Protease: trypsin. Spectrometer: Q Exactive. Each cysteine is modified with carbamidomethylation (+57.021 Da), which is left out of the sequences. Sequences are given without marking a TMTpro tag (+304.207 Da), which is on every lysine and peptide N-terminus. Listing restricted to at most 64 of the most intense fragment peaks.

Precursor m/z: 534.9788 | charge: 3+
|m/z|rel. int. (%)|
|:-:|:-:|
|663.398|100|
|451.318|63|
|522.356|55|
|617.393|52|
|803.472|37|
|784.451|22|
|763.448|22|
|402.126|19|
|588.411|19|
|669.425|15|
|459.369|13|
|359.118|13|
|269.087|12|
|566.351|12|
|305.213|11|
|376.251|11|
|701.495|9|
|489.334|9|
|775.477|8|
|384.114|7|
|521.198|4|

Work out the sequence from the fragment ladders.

Converting the precursor at m/z 534.9788 (3+) to neutral mass gives 1601.915 Da.

Reading from the C-terminal end, the y series starts at water plus a proton (19.018):
y1 451.318: +432.300 = K(+304.21)
y2 566.351: +115.033 = D
y3 663.398: +97.047 = P
MH+ exceeds the last y ion by 939.52, corresponding to residues left unassigned

Beginning at a proton (1.007), read the b ions from the N-terminus:
b1 376.251: +375.244 = A with the terminal +304.21
b2 489.334: +113.083 = L/I
b3 617.393: +128.059 = Q
b4 803.472: +186.079 = W

From b 803.472, y 663.398 and the neutral mass: 137.06 = H

The match is ALQWHPDK (calculated mass 1601.918 Da). The mass differences alone cannot distinguish L from I.

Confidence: confident
What each peak is: 663.398 = y3 | 451.318 = y1 | 617.393 = b3 | 803.472 = b4 | 566.351 = y2 | 305.213 = tag ion | 376.251 = b1 | 489.334 = b2 | 775.477 = a4